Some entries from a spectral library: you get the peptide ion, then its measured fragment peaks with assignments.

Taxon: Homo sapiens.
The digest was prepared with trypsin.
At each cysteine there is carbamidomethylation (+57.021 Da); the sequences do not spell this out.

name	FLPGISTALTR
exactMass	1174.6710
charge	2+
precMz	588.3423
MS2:
213.161|7
233.145|7
233.165|10 (a2)
235.167|7
276.162|6 (y2)
302.144|7
308.297|6
311.176|7
324.690|7 (y6++)
340.176|7
358.163|6
364.146|6
379.684|8
379.874|7
383.223|6
390.162|6
420.484|6
429.253|8
438.234|6
440.757|7
447.746|6
449.761|8 (y9-NH3++)
455.217|7
458.264|92 (y9++)
461.250|6
508.600|14
515.311|7
518.754|8
527.293|6
550.263|6
561.330|18 (y5)
569.789|7
586.262|6
597.326|11
597.350|7 (b6-H2O)
607.262|8
607.791|10
610.336|6
622.351|6
633.309|7
643.385|7
648.366|89 (y6)
649.379|19
660.279|6
675.385|7
698.373|6
704.293|6
726.367|15
761.455|32 (y7)
762.437|12
772.421|6
817.333|8
818.473|45 (y8)
830.389|9
839.451|11
851.397|7
863.376|6
863.488|11
873.447|6
880.421|6
915.523|100 (y9)
966.478|16
976.568|7
1031.951|6
Estimated confidence: firm